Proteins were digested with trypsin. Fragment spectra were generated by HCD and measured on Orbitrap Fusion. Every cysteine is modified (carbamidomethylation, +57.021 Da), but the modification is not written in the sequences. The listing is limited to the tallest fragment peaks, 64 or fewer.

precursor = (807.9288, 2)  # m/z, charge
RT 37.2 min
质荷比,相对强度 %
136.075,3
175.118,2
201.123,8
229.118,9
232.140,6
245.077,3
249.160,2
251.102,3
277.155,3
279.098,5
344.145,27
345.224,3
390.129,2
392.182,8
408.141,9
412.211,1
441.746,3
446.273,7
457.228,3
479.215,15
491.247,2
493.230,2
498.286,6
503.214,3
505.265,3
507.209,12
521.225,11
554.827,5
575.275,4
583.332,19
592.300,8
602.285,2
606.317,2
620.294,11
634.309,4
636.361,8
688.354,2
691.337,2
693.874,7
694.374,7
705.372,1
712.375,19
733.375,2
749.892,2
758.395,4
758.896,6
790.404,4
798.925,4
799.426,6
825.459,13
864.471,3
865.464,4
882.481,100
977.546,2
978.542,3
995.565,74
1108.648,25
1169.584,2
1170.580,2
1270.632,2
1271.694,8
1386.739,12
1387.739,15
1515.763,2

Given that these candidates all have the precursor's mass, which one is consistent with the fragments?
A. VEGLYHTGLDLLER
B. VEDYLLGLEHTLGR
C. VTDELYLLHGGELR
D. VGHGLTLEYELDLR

B = VEDYLLGLEHTLGR. Counting the matched b and y ions gives 6 for A, 25 for B, 4 for C and 3 for D.

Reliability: 99%
Peak assignments: {"136.075": "immonium Y", "175.118": "y1+", "201.123": "a2+", "229.118": "b2+", "232.140": "y2+", "245.077": "int(ED)", "249.160": "int(YL-CO)", "251.102": "int(DY-CO)", "277.155": "int(YL)", "279.098": "int(DY)", "344.145": "b3+", "345.224": "y3+", "390.129": "int(EDY-H2O)", "392.182": "int(DYL)", "408.141": "int(EDY)", "441.746": "y8++", "446.273": "y4+", "479.215": "a4+", "498.286": "y9++", "505.265": "int(DYLL)", "507.209": "b4+", "521.225": "int(EDYL)", "554.827": "y10++", "583.332": "y5+", "592.300": "a5+", "602.285": "b5-H2O+", "620.294": "b5+", "636.361": "y11++", "693.874": "y12++", "694.374": "y12++ M+1", "712.375": "y6+", "733.375": "b6+", "758.395": "y13++", "758.896": "y13++ M+1", "790.404": "b7+", "798.925": "precursor-H2O++", "799.426": "precursor-H2O++ M+1", "825.459": "y7+", "864.471": "y8-H2O+", "882.481": "y8+", "977.546": "y9-H2O+", "978.542": "y9-NH3+", "995.565": "y9+", "1108.648": "y10+", "1169.584": "b10+", "1170.580": "b10+ M+1", "1270.632": "b11+", "1386.739": "y12+", "1387.739": "y12+ M+1"}